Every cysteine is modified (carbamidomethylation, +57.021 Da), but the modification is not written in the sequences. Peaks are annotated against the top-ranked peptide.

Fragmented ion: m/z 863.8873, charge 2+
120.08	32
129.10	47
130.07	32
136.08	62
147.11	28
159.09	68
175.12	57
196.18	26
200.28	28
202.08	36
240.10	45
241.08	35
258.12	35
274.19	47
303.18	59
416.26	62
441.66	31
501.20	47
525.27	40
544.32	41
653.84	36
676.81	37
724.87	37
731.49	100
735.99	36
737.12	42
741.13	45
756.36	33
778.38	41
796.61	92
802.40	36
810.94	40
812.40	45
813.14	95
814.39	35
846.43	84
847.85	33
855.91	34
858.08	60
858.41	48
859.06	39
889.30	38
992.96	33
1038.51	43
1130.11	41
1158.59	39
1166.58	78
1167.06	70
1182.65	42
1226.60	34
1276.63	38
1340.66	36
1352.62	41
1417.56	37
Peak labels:
175.12,y1
303.18,y2
416.26,y3
544.32,y4
1038.51,y8
1226.60,y10
501.20,b4
1276.63,y11-CH4SO
241.08,b2-H2O
120.08,imm. F
Ranking:
#1 [Acetyl]-SEQNSTEM[Oxidation]AFQIQR: 0.90
Mods: acetylation on the N-terminus and oxidation on M8
Cleavages seen: 6 of 13
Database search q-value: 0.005
Observed mass: 1725.760 Da
Order not shown by the fragments: S1-N4, S5-T6, E7-F10

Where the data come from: The digest was prepared with trypsin. Spectra from LTQ Orbitrap Elite, fragmentation method HCD.